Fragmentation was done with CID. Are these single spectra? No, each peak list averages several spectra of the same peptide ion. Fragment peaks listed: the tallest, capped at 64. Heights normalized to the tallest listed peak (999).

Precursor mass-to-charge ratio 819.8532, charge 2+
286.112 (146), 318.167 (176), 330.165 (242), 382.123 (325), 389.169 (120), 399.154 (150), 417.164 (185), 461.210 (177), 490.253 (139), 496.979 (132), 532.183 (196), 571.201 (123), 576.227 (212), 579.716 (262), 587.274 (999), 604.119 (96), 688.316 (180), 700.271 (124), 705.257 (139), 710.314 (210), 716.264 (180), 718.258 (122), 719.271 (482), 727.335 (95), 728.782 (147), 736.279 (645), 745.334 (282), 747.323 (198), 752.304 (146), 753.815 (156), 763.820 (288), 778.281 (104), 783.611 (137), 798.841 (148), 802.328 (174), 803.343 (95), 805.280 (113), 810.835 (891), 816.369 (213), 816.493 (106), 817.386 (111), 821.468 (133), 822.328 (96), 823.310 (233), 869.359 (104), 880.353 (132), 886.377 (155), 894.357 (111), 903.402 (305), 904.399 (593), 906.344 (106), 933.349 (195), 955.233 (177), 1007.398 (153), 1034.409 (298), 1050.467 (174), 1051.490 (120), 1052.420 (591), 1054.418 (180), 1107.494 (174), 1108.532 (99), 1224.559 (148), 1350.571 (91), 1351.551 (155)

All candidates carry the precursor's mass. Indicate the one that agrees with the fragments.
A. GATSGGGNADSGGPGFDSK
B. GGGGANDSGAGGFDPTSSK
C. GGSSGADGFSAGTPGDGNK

C, which is GGSSGADGFSAGTPGDGNK. Matched b and y ions per candidate: 0 for A, 0 for B and 15 for C.

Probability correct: 99%
What each peak is:
587.27,y6+
810.84,precursor-H2O++
736.28,b9+
1052.42,b13+
903.40,y10+
1034.41,b13-H2O+
745.33,y8+
823.31,b10+
816.37,y9+
710.31,y16-H2O++
532.18,b7+
933.35,b12-H2O+
417.16,b6+
688.32,y7+
318.17,y3+
1050.47,y11+
1107.49,y12+
753.82,y17-H2O++
886.38,y10-NH3+
399.15,b6-H2O+
571.20,b8-H2O+
718.26,b9-H2O+
389.17,a6+
817.39,y9+ M+1
894.36,b11+
727.34,y8-H2O+
1350.57,y15+